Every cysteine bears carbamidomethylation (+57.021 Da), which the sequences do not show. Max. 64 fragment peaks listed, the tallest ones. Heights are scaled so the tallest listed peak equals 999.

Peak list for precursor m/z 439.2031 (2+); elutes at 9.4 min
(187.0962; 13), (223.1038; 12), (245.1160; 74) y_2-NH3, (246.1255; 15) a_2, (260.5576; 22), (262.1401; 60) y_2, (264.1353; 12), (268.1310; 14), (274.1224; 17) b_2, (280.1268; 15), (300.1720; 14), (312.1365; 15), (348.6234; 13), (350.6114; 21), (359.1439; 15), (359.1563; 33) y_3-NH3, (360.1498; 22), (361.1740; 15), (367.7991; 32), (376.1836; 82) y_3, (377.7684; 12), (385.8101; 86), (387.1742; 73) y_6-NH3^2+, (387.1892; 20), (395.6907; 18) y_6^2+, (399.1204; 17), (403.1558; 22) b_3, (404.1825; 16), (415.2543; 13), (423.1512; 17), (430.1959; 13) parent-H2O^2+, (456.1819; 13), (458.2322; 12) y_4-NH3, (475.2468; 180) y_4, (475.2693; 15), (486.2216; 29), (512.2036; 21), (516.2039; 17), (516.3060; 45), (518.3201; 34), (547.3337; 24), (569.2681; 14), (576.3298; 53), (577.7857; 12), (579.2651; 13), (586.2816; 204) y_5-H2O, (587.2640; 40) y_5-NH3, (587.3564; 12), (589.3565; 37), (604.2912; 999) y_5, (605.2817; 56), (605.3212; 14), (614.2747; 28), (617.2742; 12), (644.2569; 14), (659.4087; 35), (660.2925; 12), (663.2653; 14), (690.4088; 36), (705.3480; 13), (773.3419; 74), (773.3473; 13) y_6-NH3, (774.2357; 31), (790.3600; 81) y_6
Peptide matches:
  SWEVNDK | 0.98
PTMs: none | Calculated monoisotopic mass: 876.3977 Da | Backbone bonds with an ion: 5 of 6 | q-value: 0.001 | Species: Caulobacter vibrioides | Cleavage: one end was not made by the enzyme

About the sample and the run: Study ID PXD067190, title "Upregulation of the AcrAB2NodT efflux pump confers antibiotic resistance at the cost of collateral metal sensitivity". Sample species: Caulobacter vibrioides. Sample details: material: whole cells (total protein fraction). For digestion, trypsin was used. Instrument for these spectra: timsTOF Pro.